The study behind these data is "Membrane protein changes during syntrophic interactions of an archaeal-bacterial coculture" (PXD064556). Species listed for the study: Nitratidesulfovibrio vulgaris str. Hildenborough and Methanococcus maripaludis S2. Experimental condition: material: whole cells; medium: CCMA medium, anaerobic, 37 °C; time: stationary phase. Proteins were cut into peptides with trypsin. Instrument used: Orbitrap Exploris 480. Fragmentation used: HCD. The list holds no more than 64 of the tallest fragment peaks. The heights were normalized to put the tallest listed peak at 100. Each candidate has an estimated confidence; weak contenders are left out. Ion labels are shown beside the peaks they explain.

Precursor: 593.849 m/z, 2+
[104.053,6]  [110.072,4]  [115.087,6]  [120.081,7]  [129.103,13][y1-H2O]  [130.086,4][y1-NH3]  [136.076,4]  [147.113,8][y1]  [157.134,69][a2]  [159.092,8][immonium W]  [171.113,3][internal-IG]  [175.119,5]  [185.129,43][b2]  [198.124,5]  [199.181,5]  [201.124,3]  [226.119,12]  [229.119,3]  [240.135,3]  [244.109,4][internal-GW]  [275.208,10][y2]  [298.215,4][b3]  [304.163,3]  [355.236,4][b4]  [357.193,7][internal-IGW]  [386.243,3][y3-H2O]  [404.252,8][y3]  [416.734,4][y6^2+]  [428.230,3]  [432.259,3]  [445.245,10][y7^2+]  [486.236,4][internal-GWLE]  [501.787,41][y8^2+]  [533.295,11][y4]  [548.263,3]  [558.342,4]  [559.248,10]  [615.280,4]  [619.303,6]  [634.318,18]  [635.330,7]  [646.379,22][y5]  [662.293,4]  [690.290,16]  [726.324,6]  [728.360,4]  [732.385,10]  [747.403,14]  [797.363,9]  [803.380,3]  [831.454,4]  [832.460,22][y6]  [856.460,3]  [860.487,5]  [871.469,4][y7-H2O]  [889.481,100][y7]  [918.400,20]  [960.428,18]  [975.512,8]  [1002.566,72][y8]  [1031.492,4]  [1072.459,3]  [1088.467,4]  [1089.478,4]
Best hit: AIIGWLEEKK (0.99)
Theoretical neutral mass: 1185.6758 Da; Bonds covered: 8 of 9; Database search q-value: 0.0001; Source protein: Ribosomal silencing factor RsfS (rsfS, Q72BL7); Position in protein: 19-28
Looks chimeric with: RDEASMLDLLSDREK/3 at m/z 593.30, with y3 432.259, b5 559.248, y5 634.318, b6 690.290, y6 747.403, b7 803.380, y7 860.487, b8 918.400, y8 975.512, b9 1031.492